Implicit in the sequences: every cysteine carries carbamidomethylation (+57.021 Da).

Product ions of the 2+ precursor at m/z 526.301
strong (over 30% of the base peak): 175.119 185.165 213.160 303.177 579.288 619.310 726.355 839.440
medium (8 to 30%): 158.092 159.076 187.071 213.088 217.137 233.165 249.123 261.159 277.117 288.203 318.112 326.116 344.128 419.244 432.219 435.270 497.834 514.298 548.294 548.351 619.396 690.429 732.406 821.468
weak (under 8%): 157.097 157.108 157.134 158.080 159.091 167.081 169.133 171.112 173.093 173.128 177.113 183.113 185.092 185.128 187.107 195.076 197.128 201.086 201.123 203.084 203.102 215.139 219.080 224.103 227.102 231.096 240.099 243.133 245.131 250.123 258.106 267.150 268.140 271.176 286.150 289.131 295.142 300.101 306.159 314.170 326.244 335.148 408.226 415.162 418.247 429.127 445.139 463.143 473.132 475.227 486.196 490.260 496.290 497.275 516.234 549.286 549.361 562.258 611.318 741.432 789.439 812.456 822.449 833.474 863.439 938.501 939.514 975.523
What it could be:
- LVLFFEQR 99%
Modifications: none; Formula: C51H78N12O12; Calculated mass: 1050.5862 Da; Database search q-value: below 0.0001; From protein: Thioredoxin SoxW (soxW, Q5LUR1); Location: 53-60; Order not shown by the fragments: none
Ions assigned: 157.108 [y1-18]; 158.092 [y1-17]; 175.119 [y1]; 185.165 [a2]; 213.160 [b2]; 233.165 [internal LF-28]; 240.099 [internal EQ-18]; 249.123 [internal FE-28]; 258.106 [internal EQ]; 261.159 [internal LF]; 267.150 [internal FF-28]; 277.117 [internal FE]; 286.150 [y2-17]; 295.142 [internal FF]; 303.177 [y2]; 326.244 [b3]; 408.226 [internal LFF]; 432.219 [y3]; 562.258 [y4-17]; 579.288 [y4]; 726.355 [y5]; 839.440 [y6]; 938.501 [y7]
Further peaks fit a co-eluting peptide: ETMAALFLR/2 at m/z 526.28, with 231.096 [b2]; 288.203 [y2]; 435.270 [y3]; 619.396 [y5]; 690.429 [y6]; 821.468 [y7]

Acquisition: The study's record names Alteromonas macleodii and Ruegeria pomeroyi DSS-3. Conditions of this sample: strain: DSS-3; material: cells; medium: acetate. Proteins were subjected to digestion with trypsin. Acquisition was done on Orbitrap Fusion.